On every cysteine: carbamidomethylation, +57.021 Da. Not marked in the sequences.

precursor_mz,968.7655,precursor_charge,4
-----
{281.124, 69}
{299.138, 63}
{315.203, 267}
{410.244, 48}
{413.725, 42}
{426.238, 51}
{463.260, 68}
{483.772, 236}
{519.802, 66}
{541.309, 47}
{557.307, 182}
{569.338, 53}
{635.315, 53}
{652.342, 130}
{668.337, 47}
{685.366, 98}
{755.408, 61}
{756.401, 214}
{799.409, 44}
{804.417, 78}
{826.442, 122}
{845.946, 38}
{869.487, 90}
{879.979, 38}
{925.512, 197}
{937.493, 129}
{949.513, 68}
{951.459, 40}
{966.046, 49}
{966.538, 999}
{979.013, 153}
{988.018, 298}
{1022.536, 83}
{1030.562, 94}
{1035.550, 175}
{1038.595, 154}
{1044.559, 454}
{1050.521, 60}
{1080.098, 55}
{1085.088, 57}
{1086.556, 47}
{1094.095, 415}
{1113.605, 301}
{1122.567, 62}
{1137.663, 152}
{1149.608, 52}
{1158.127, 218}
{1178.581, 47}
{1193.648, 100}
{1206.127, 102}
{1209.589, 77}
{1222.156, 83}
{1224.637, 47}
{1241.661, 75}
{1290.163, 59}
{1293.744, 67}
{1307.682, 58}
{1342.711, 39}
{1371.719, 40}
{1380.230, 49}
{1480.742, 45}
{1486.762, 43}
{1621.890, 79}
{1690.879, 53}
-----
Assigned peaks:
315.203	y3
557.307	y5
685.366	y6
756.401	y7
869.487	y8
966.538	y9
483.772	y9++
1113.605	y10
1241.661	y11
1342.711	y12
1486.762	y14
949.513	y18++
569.338	b5
755.408	b7
826.442	b8
413.725	b8++
925.512	b9
463.260	b9++
1038.595	b10
519.802	b10++
1137.663	b11
1293.744	b13
1621.890	b16
879.979	b17++
937.493	b18++
988.018	b19++
1044.559	b20++
1094.095	b21++
1158.127	b22++
1193.648	b23++
1222.156	b24++
1380.230	b27++
426.238	y4-NH3
668.337	y6-NH3
1224.637	y11-NH3
979.013	b19-H2O++
1035.550	b20-H2O++
1085.088	b21-H2O++
1149.608	b22-NH3++
1307.682	b26-NH3++
1371.719	b27-NH3++
410.244	internal-PLAQ
652.342	internal-PLAQNQ
Sequence: ERLVAGEAVLVGVNVDHDTLVQAGSTQFPLAQNQPAK (confidence 0.99)
PTMs: none; Elemental formula: C169H275N49O55; Mass error: +2.6 ppm; Intensity explained: 83%; Backbone bonds with an ion: 25 of 36; Order taken from the database: E1-A5, G6-E7, G12-V13, N14-D16, N33-Q34, P35-K37

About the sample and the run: The study covers Caenorhabditis elegans and Homo sapiens. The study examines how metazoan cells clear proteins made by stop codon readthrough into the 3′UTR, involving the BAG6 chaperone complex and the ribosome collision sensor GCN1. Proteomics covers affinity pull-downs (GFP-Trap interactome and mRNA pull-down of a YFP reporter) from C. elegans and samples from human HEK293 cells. Digestion was done with trypsin. Fragmentation was carried out by HCD, with Q Exactive HF as the instrument.